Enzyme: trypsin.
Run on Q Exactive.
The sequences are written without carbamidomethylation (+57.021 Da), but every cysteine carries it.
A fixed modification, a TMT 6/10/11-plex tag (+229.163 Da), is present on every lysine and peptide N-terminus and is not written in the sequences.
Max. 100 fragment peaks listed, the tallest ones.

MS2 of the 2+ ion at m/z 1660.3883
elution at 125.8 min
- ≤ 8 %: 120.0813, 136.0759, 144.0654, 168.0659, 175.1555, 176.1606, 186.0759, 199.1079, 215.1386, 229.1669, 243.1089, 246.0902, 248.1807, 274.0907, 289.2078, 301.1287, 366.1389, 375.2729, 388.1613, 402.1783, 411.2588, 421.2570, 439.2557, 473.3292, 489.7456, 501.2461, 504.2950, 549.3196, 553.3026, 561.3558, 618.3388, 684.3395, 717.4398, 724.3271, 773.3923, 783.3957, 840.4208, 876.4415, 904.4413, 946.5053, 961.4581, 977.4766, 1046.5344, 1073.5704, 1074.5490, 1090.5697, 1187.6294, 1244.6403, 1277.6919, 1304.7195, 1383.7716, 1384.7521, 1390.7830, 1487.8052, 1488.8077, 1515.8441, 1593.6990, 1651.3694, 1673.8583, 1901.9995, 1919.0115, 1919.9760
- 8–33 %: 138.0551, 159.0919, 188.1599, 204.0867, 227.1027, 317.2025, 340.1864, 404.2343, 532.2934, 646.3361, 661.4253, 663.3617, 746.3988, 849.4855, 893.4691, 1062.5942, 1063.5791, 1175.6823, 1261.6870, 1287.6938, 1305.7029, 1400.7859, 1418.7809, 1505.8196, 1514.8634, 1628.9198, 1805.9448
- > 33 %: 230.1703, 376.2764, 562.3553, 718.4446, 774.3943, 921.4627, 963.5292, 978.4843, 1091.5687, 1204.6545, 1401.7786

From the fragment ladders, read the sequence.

For precursor m/z 1660.3883 and charge 2+: neutral mass 3318.762 Da.

The y ions, taken from the C-terminus, build up from water plus a proton (19.018):
y1 376.2764: +357.2586 = K(+229.16)
y2 562.3553: +186.0789 = W
y3 661.4253: +99.0700 = V
y4 718.4446: +57.0193 = G
y5 849.4855: +131.0409 = M
y6 963.5292: +114.0437 = N
y7 1062.5942: +99.0650 = V
y8 1175.6823: +113.0881 = L/I
y9 1304.7195: +129.0372 = E
y10 1401.7786: +97.0591 = P
y11 1514.8634: +113.0848 = L/I
y? 1901.9995: +387.1361 = a gap, left open
Between the last y ion and the whole peptide (MH+): 1417.77 = a gap, left open

Reading the b ions from the N-terminus, with a proton (1.007) as the start:
b1 317.2025: +316.1952 = S with the terminal +229.16
b2 404.2343: +87.0318 = S
b3 532.2934: +128.0591 = Q
b4 646.3361: +114.0427 = N
b5 774.3943: +128.0582 = Q
b6 921.4627: +147.0684 = F
b7 978.4843: +57.0216 = G
b8 1091.5687: +113.0844 = L/I
b9 1204.6545: +113.0858 = L/I
b10 1305.7029: +101.0484 = T
b11 1418.7809: +113.0780 = L/I
b12 1505.8196: +87.0387 = S
b14 1805.9448: +300.1252 = maybe H + Y, or N + W; order not shown
b15 1919.0115: +113.0667 = L/I

The steps fix SSQNQFGLLTLS[300.1252]LPELVNMGVWK, where a mass stands for residues that they leave open. I and L are not distinguished.

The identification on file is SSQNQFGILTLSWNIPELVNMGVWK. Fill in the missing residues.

The gap of 300.1252 is WN, calculated 300.122.
The whole peptide comes to 3318.784 Da, against 3318.762 measured.

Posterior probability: 0.90
Peak labels: 120.0813 = imm(F); 159.0919 = imm(W); 199.1079 = int. PE-CO; 215.1386 = int. LT; 227.1027 = int. PE; 230.1703 = cleaved tag; 243.1089 = int. QN; 246.0902 = int. NM; 289.2078 = a1; 301.1287 = int. WN; 317.2025 = b1; 340.1864 = int. IPE; 376.2764 = y1; 388.1613 = int. SWN; 402.1783 = int. VNMG; 404.2343 = b2; 439.2557 = int. PELV; 501.2461 = int. LSWN; 504.2950 = a3; 532.2934 = b3; 553.3026 = int. PELVN; 562.3553 = y2; 618.3388 = a4; 646.3361 = b4; 661.4253 = y3; 684.3395 = int. PELVNM; 718.4446 = y4; 746.3988 = a5; 774.3943 = b5; 849.4855 = y5; 893.4691 = a6; 904.4413 = b6-NH3; 921.4627 = b6; 946.5053 = y6-NH3; 961.4581 = b7-NH3; 963.5292 = y6; 978.4843 = b7; 1062.5942 = y7; 1063.5791 = a8; 1074.5490 = b8-NH3; 1091.5687 = b8; 1175.6823 = y8; 1187.6294 = b9-NH3; 1204.6545 = b9; 1287.6938 = b10-H2O; 1304.7195 = y9; 1305.7029 = b10; 1383.7716 = y10-H2O; 1384.7521 = y10-NH3; 1390.7830 = a11; 1400.7859 = b11-H2O; 1401.7786 = y10; 1418.7809 = b11; 1487.8052 = b12-H2O; 1488.8077 = b12-H2O iso1; 1505.8196 = b12; 1514.8634 = y11; 1805.9448 = b14; 1901.9995 = y14; 1919.0115 = b15